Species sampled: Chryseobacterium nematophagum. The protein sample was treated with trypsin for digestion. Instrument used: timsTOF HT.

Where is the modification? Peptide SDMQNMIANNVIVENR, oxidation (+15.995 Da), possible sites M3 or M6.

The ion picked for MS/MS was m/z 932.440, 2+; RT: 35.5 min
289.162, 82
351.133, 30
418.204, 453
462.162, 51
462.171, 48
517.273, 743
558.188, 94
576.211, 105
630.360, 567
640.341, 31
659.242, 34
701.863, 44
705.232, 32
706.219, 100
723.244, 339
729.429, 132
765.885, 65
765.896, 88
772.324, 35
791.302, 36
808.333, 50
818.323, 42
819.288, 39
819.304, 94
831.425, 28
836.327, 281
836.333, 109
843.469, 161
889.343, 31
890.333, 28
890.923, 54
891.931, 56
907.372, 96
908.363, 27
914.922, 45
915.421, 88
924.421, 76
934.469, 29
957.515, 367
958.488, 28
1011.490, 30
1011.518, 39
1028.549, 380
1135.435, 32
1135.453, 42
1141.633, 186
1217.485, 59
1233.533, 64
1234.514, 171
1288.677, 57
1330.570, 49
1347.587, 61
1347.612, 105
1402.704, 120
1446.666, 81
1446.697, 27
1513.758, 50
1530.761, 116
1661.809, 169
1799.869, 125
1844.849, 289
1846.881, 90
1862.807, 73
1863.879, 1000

The peptide is SDMQNM(ox)IANNVIVENR, with the modification on M6. Supporting ion data: b(5) at 576.211, y(12) at 1402.704 and y(13) at 1530.761. Fit: M6, not M3.

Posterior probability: 99%
Identified fragments: 289.162: y(2) | 418.204: y(3) | 462.162: b(4) | 517.273: y(4) | 558.188: b(5)-H2O | 576.211: b(5) | 630.360: y(5) | 659.242: b(6)-CH4SO | 701.863: y(12)^2 | 705.232: b(6)-H2O | 706.219: b(6)-NH3 | 723.244: b(6) | 729.429: y(6) | 765.885: y(13)^2 | 808.333: a(7) | 818.323: b(7)-H2O | 819.304: b(7)-NH3 | 836.327: b(7) | 843.469: y(7) | 889.343: b(8)-H2O | 890.333: b(8)-NH3 | 907.372: b(8) | 957.515: y(8) | 1011.518: y(9)-NH3 | 1028.549: y(9) | 1135.453: b(10) | 1141.633: y(10) | 1217.485: b(11)-NH3 | 1234.514: b(11) | 1288.677: y(11) | 1330.570: b(12)-NH3 | 1347.612: b(12) | 1402.704: y(12) | 1446.666: b(13) | 1513.758: y(13)-NH3 | 1530.761: y(13) | 1661.809: y(14) | 1863.879: prec